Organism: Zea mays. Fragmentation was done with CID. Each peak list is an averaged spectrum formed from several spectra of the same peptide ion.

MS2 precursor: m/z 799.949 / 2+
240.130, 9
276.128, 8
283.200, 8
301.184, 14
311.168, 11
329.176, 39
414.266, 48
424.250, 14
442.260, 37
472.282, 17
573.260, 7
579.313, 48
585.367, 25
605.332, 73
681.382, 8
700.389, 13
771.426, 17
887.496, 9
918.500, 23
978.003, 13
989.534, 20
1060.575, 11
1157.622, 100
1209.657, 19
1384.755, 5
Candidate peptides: {"LTGGIPAAFADLPSLR": 0.99}
Formula: C73H119N19O21
Calculated monoisotopic mass: 1597.8828 Da
Matched intensity: 78%
Backbone bonds with an ion: 10 of 15
Peak annotations:
240.130, 9 internal PAA
276.128, 8 ?
283.200, 8 ?
301.184, 14 a4
311.168, 11 b4-H2O
329.176, 39 b4
414.266, 48 a5
424.250, 14 b5-H2O
442.260, 37 b5
472.282, 17 y4
573.260, 7 internal PAAFAD
579.313, 48 y11²⁺
585.367, 25 y5
605.332, 73 ?
681.382, 8 b8
700.389, 13 y6
771.426, 17 y7
887.496, 9 ?
918.500, 23 y8
978.003, 13 ?
989.534, 20 y9
1060.575, 11 y10
1157.622, 100 y11
1209.657, 19 ?
1384.755, 5 y14